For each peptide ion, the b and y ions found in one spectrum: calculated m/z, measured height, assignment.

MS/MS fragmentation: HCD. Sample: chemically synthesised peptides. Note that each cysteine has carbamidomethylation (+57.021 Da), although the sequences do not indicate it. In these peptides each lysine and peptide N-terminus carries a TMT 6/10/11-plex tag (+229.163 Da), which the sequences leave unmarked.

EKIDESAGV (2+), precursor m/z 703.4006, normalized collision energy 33
118.086 10 y1
175.108 40 y2
246.145 20 y3
333.177 10 y4
359.213 50 b1
472.794 999 b4²⁺
537.316 340 b5²⁺
580.832 509 b6²⁺
616.350 669 b7²⁺
644.861 500 b8²⁺
716.471 20 b2
829.555 10 b3
944.582 30 b4
1047.588 30 y8
1073.624 30 b5
1160.656 10 b6

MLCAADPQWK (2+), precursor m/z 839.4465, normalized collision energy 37
361.211 450 b1
376.276 380 y1
474.295 220 b2
562.355 360 y2
634.325 270 b3
690.414 60 y3
705.363 170 b4
776.400 130 b5
787.466 999 y4
891.427 849 b6
902.493 40 y5
973.530 30 y6
1116.538 60 b8
1204.598 30 y8
1317.682 30 y9

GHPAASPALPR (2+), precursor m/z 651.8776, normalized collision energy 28
272.172 75 y2
287.192 129 b1
375.708 43 b6²⁺
424.251 935 b2
459.753 86 b8²⁺
508.785 75 y10²⁺
516.295 64 b9²⁺
553.346 86 y5
592.340 43 b4
640.378 54 y6
711.415 54 y7
750.410 107 b6
782.452 107 y8
879.505 999 y9
1016.564 64 y10
1031.583 150 b9

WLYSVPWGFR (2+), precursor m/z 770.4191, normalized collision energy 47
175.119 699 y1
322.187 90 y2
379.209 160 y3
416.250 999 b1
529.334 729 b2
565.288 60 y4
662.341 400 y5
692.397 450 b3
761.409 370 y6
779.429 420 b4
848.441 90 y7
878.497 50 b5
1011.505 80 y8
1124.589 60 y9

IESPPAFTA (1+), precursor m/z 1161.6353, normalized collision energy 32
338.171 10 y3
343.254 260 b1
472.297 609 b2
506.261 80 y5
559.329 719 b3
603.314 999 y6
656.382 80 b4
690.346 40 y7
753.434 20 b5
824.472 170 b6
971.540 140 b7
1072.588 50 b8